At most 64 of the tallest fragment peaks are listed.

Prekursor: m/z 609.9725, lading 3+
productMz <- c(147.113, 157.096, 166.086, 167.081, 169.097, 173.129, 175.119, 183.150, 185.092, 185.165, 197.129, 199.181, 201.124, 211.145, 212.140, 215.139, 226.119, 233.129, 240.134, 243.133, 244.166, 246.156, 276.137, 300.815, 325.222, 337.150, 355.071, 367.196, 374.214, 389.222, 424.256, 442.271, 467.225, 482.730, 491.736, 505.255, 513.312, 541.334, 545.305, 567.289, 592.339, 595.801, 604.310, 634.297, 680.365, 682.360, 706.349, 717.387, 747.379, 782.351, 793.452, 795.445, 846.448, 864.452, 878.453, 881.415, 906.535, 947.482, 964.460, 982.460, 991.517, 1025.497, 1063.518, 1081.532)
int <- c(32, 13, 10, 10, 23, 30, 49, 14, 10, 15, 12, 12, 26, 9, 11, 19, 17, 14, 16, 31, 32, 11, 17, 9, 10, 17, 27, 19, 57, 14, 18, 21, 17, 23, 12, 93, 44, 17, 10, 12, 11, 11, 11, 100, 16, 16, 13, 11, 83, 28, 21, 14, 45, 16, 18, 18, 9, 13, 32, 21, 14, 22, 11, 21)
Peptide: LDTHPAM(ox)VTVLEMGAAR, secure, 99%
Molecular formula: C77H130N22O25S2
Matched intensity: 50%
Protein: Heat shock protein 75 kDa, mitochondrial (Trap1, Q5XHZ0)
Species: Rattus norvegicus
Labelled peaks: 634.30 is y6; 505.26 is y5; 747.38 is y7; 374.21 is y4; 175.12 is y1; 846.45 is y8; 964.46 is b9-H2O; 243.13 is int. LE; 782.35 is b7; 201.12 is a2; 482.73 is b9-H2O++; 169.10 is int. PA; 1081.53 is b10; 982.46 is b9; 215.14 is int. LE-CO; 881.42 is b8; 467.23 is b4; 491.74 is b9++; 1063.52 is b10-H2O; 246.16 is y2
Likely also present: M(ox)KLPYTDAVLHEIQR (3+), giving 276.14 is b2; 389.22 is b3; 545.31 is y4; 682.36 is y5; 795.45 is y6

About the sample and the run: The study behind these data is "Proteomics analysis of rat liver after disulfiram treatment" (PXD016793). Sample: Rattus norvegicus. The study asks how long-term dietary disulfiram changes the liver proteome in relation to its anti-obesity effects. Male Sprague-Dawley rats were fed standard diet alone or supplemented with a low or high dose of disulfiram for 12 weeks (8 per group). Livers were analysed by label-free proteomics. Sample details: strain: Sprague-Dawley; material: liver; treatment: disulfiram; dose: 100 mg/kg body weight; medium: standard diet; time: 12 weeks. Peptides were generated by digestion with trypsin. The instrument in this experiment was Q Exactive; ions were fragmented by HCD.